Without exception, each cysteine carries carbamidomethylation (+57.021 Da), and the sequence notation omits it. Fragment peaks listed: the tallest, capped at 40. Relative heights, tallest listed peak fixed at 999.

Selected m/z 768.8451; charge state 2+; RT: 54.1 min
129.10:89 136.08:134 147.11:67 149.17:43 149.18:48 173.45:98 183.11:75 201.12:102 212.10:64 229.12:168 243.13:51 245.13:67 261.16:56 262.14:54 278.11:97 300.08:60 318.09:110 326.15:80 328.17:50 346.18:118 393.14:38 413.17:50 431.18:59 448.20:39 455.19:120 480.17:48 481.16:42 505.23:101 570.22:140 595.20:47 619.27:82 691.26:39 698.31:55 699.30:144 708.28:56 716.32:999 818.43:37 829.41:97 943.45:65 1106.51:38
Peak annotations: 129.10 -> y1-H2O | 136.08 -> imm. Y | 147.11 -> y1 | 201.12 -> a2 | 212.10 -> internal PN | 229.12 -> b2 | 262.14 -> y2 | 278.11 -> internal YN | 300.08 -> internal DSD-H2O | 318.09 -> internal DSD | 326.15 -> internal PNN | 393.14 -> internal DYN | 413.17 -> b4-H2O | 431.18 -> b4 | 455.19 -> internal PNNE | 480.17 -> internal SDYN | 481.16 -> internal DSDY | 505.23 -> y4 | 570.22 -> internal PNNED | 619.27 -> y5 | 691.26 -> b6-NH3 | 698.31 -> y6-H2O | 699.30 -> y6-NH3 | 708.28 -> b6 | 716.32 -> y6 | 829.41 -> y7 | 943.45 -> y8 | 1106.51 -> y9
Call: IDSDYNIPNNEDK
Confidence: 0.99
PTMs: none
Elemental formula: C64H97N17O27
Calculated mass: 1535.6740 Da
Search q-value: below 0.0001
Protein: Uncharacterized protein (HMPREF0397_1480, D5RE45)
Species: Fusobacterium nucleatum
Observed mass: 1535.676 Da
Order not shown by the fragments: I1-D2, S3-D4, N10-E11

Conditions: The sample analysed here came from Fusobacterium nucleatum subsp. nucleatum ATCC 23726. The enzyme used for digestion was trypsin. MS/MS on Orbitrap Fusion, fragmentation by HCD.